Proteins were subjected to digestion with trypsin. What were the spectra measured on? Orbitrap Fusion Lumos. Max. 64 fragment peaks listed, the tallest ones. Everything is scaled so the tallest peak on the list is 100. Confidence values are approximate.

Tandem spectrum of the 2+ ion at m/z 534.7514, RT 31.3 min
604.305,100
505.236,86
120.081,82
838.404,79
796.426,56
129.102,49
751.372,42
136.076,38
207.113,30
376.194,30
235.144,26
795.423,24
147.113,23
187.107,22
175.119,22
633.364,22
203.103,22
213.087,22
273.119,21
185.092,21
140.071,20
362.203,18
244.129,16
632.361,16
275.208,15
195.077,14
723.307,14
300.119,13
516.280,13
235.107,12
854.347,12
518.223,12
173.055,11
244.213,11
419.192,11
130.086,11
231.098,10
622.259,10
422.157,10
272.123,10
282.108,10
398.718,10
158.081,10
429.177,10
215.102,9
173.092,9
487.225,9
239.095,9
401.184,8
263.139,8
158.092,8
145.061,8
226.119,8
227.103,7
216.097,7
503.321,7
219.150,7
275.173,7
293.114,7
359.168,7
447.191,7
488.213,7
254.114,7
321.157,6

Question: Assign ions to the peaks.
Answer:
m/z 120.08: imm F
m/z 158.09: y1-17
m/z 175.12: y1
m/z 203.10: a2
m/z 207.11: internal-SF-28
m/z 213.09: b2-18
m/z 231.10: b2
m/z 235.11: internal-SF
m/z 300.12: b3-18
m/z 359.17: y3-17
m/z 376.19: y3
m/z 447.19: b4-18
m/z 487.23: y4-18
m/z 488.21: y4-17
m/z 505.24: y4
m/z 604.31: y5
m/z 751.37: y6
m/z 838.40: y7

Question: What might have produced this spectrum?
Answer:
- ETSFVENSR: 0.99

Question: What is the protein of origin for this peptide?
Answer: Uncharacterized protein (EHI_035820, C4LY09), residues 122 to 130.

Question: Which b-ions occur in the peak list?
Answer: b2.